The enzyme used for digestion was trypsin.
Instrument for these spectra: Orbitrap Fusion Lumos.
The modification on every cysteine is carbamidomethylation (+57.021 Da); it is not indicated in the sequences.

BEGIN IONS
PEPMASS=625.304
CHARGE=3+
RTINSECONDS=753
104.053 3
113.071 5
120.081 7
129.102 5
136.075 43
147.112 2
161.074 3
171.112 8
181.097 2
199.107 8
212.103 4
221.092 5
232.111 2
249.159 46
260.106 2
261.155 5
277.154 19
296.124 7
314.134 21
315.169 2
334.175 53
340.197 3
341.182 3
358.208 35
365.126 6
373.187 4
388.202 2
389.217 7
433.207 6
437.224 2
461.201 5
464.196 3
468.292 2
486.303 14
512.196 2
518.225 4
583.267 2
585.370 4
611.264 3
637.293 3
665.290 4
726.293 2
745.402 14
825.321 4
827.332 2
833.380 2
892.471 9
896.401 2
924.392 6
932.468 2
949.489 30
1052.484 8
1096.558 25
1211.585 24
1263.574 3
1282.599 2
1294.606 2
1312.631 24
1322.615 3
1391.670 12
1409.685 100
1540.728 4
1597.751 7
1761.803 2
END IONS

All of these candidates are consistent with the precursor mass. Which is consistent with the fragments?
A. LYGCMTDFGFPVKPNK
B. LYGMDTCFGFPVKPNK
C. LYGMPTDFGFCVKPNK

LYGMPTDFGFCVKPNK, choice C. Number of matched b and y ions: 10 for A, 10 for B and 16 for C.

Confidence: near certain, 99%
Assigned peaks: 104.053 -> imm. M, 120.081 -> imm. F, 129.102 -> y1-H2O, 136.075 -> imm. Y, 147.112 -> y1, 171.112 -> int(PT-CO), 181.097 -> int(PT-H2O), 199.107 -> int(PT), 212.103 -> int(PN), 221.092 -> int(YG), 232.111 -> int(CV-CO), 249.159 -> a2, 260.106 -> int(CV), 261.155 -> y2, 277.154 -> b2, 296.124 -> int(PTD-H2O), 314.134 -> int(PTD), 334.175 -> b3, 340.197 -> y3-H2O, 341.182 -> y3-NH3, 358.208 -> y3, 365.126 -> int(GFC), 388.202 -> int(CVK), 461.201 -> int(PTDF), 464.196 -> int(GFCV), 468.292 -> y4-H2O, 486.303 -> y4, 512.196 -> int(FGFC), 518.225 -> int(PTDFG), 585.370 -> y5, 665.290 -> int(PTDFGF), 745.402 -> y6, 892.471 -> y7, 932.468 -> y8-NH3, 949.489 -> y8, 1096.558 -> y9, 1211.585 -> y10, 1312.631 -> y11, 1391.670 -> y12-H2O, 1409.685 -> y12, 1540.728 -> y13, 1597.751 -> y14